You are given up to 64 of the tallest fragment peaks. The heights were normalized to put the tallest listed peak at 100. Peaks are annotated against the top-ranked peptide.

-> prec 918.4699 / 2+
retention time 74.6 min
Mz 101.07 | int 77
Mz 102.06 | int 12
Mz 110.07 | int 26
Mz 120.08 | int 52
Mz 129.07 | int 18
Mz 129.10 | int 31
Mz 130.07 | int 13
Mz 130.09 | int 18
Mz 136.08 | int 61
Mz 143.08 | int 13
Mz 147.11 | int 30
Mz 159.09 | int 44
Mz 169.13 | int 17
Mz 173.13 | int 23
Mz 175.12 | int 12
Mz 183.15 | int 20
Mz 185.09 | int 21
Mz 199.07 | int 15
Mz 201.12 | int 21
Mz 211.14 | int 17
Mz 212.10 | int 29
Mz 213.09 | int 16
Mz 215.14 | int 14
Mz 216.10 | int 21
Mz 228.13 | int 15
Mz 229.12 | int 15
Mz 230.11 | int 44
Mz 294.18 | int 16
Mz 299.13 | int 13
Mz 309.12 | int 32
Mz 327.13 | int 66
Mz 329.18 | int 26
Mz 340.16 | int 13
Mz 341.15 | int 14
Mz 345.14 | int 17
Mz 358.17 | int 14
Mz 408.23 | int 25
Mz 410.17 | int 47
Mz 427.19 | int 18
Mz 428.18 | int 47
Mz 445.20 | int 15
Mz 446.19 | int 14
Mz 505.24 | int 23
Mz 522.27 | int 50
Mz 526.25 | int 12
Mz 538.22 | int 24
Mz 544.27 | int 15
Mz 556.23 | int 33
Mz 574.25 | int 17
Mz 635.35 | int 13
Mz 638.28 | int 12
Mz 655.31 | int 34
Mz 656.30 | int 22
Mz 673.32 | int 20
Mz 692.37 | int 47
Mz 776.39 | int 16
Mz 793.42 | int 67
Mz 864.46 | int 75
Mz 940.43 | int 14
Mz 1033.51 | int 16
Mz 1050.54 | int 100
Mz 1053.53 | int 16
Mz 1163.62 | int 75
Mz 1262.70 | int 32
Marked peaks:
- 147.11: y(1)
- 294.18: y(2)
- 408.23: y(3)
- 522.27: y(4)
- 635.35: y(5)
- 692.37: y(6)
- 793.42: y(7)
- 864.46: y(8)
- 1050.54: y(9)
- 1163.62: y(10)
- 1262.70: y(11)
- 345.14: b(3)
- 446.19: b(4)
- 574.25: b(5)
- 673.32: b(6)
- 129.10: y(1)-H2O
- 130.09: y(1)-NH3
- 505.24: y(4)-NH3
- 776.39: y(7)-NH3
- 1033.51: y(9)-NH3
- 199.07: b(2)-H2O
- 327.13: b(3)-H2O
- 428.18: b(4)-H2O
- 556.23: b(5)-H2O
- 655.31: b(6)-H2O
- 102.06: a(1)
- 212.10: QT-H2O internal
- 216.10: SQ internal
- 228.13: QV internal
- 230.11: QT internal
- 329.18: TQV internal
- 340.16: QTQ-H2O internal
- 358.17: QTQ internal
- 445.20: SQTQ internal
- 101.07: immonium Q
- 120.08: immonium F
- 159.09: immonium W
Sequence: ESQTQVIWATGLNNFK
Certainty: secure, 99%
Molecular formula: C82H126N22O26
Theoretical neutral mass: 1834.9214 Da
Precursor mass error: +2.1 ppm
Intensity explained: 70%
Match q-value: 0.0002
Source protein: Regulator of chromosome condensation (Rcc1, P25171)

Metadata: Sample: Drosophila melanogaster. The peptides come from proteins digested with trypsin. Spectra were acquired by HCD fragmentation; the instrument was Q Exactive.